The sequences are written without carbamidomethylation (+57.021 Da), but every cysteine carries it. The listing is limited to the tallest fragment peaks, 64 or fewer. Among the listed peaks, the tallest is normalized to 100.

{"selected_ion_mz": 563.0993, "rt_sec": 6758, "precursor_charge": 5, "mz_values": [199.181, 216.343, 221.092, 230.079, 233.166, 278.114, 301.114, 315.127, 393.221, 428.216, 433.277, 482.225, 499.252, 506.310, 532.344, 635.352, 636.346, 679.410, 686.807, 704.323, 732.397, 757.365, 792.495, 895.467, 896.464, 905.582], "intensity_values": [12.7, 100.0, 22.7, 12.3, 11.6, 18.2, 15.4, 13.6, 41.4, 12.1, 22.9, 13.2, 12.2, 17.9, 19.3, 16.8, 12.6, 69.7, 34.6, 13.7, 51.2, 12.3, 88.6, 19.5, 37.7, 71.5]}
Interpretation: LADQAYDFVRDAAANDAVILFVGTKK (confidence 90%)
PTMs: none | Calculated mass: 2810.4603 Da | Cleavages seen: 7 of 25 | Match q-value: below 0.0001 | Observed mass: 2810.460 Da
Assignments: 301.114 -> internal AND, 428.216 -> b4, 433.277 -> y4, 482.225 -> b5-17, 499.252 -> b5, 532.344 -> y5, 679.410 -> y6, 792.495 -> y7, 905.582 -> y8

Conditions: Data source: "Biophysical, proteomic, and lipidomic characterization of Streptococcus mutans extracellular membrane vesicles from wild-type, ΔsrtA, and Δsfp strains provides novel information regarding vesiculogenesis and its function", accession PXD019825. Sample source (organism): Streptococcus mutans serotype C. Conditions of this sample: material: cytoplasmic membrane; medium: Terleckyj defined medium; genotype: sfp deletion. Proteolysis was carried out with trypsin. For these measurements the instrument was Q Exactive HF.